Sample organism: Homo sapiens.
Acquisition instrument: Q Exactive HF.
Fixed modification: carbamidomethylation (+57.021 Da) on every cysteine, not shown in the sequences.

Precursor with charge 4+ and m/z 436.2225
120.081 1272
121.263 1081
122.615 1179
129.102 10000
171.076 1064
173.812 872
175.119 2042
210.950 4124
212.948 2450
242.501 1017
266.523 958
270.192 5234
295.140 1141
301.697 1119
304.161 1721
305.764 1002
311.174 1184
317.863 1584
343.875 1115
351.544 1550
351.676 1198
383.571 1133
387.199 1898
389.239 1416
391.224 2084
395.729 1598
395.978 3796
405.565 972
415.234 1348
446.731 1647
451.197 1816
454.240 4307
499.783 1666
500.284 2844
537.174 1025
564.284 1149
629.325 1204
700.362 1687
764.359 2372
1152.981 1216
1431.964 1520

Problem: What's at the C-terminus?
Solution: R, arginine.

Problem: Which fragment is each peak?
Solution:
175.119	y1 +R
304.161	y2 +E
451.197	y3 +M[Oxidation]
564.284	y4 +L
764.359	y6 +AE
446.731	y7(2+) +K
270.192	b2 +RL
387.199	y3-CH4SO
500.284	y4-CH4SO
629.325	y5-CH4SO
700.362	y6-CH4SO
454.240	b4-H3PO4

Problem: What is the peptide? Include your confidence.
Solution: RLS[Phospho]DKGLKAELM[Oxidation]ER
Assignment confidence: very high, 99%
Also possible: -